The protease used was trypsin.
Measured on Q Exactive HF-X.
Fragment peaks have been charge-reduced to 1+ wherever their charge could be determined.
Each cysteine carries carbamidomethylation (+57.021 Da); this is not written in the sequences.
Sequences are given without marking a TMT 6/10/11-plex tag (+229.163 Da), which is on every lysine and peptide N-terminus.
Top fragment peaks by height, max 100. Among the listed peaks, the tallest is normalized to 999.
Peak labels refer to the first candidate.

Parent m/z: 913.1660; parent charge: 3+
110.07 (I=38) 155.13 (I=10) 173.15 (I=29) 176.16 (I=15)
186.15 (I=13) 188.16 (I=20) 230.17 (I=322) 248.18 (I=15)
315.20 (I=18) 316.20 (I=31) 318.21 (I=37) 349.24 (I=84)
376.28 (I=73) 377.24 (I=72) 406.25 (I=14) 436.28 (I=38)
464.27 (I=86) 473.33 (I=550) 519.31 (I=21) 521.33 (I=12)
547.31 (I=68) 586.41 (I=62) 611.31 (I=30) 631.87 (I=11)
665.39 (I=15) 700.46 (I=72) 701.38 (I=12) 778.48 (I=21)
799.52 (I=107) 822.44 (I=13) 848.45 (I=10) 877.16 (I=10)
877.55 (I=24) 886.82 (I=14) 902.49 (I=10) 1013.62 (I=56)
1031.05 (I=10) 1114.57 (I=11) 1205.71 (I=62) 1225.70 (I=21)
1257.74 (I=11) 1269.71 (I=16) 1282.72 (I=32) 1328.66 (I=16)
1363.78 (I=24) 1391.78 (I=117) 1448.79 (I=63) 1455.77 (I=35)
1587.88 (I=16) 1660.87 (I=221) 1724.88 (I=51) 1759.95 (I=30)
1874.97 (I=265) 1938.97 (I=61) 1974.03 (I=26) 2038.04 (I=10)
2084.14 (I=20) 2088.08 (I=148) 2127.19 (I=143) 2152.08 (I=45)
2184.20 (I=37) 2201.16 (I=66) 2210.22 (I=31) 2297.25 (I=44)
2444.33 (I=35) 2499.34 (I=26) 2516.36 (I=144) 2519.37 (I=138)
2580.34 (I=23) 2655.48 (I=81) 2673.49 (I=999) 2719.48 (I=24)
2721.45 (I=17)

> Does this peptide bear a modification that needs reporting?
Yes. To be listed: oxidation on M3.

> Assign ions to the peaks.
y1 376.28; y2 473.33; y3 586.41; y4 700.46; y5 799.52; y7 1013.62; y9 1225.70; y10 1282.72; y16 2127.19; b1 377.24; b2 464.27; b3 611.31; b7 1269.71; b9 1455.77; b12 1724.88; b14 1938.97; b15 2038.04; b16 2152.08; y17-CH4SO 2210.22; y18-CH4SO 2297.25; b3-CH4SO 547.31; b5-CH4SO 701.38; b6-CH4SO 848.45; b7-CH4SO 1205.71; b9-CH4SO 1391.78; b10-CH4SO 1448.79; b12-CH4SO 1660.87; b13-CH4SO 1759.95; b14-CH4SO 1874.97; b15-CH4SO 1974.03; b16-CH4SO 2088.08; b17-CH4SO 2201.16; a1 349.24; a2 436.28; whole tag 230.17

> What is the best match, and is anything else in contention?
FSM[Oxidation]PGFKGEGPDVDVNLPK
Confidence in the match: high, 99%

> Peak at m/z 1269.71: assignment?
That's b7 at m/z 1269.71, in other words the first 7 residues (FSMPGFK), charge 1+.